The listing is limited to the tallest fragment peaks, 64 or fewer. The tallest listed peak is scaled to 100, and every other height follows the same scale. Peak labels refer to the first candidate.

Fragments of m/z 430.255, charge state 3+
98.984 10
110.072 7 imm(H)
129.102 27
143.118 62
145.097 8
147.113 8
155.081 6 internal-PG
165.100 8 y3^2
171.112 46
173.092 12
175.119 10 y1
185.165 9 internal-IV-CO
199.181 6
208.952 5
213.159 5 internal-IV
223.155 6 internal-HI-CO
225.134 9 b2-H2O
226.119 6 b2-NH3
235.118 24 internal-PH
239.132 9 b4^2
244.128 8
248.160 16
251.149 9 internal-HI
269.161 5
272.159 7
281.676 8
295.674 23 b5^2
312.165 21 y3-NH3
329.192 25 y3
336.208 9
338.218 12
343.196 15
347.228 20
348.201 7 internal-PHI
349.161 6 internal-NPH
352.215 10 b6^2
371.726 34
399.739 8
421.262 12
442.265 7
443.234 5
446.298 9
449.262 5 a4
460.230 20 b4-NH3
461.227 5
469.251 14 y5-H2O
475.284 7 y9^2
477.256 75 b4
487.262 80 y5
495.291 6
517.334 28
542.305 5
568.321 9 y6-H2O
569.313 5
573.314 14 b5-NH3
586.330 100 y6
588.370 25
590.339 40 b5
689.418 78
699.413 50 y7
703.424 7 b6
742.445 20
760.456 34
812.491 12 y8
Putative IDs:
1. KNPHIIVGTPGR, high
PTMs: none | Chemical formula: C57H97N19O15 | Cleavages seen: 7 of 11 | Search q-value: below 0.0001 | Source protein: DEAD-box ATP-dependent RNA helicase CshA (cshA, A0ABM5M4I0) | Residues: 120-131 | Precursor neutral mass: 1287.743 Da | Stretches of unproven order: K1-P3, G8-T9, P10-G11

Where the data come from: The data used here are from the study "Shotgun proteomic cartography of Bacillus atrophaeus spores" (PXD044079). The sample analysed here came from Bacillus atrophaeus ATCC 9372. Spore proteins briefly migrated on SDS-PAGE, excised as a single band, trypsin digested, and analysed by LC-MS/MS on a Q Exactive HF. Conditions of this sample: strain: ATCC 9372; material: spores; extract: SDS-PAGE single band, trypsin digest. The peptides come from proteins digested with trypsin. Measurements were performed with Q Exactive HF as the instrument.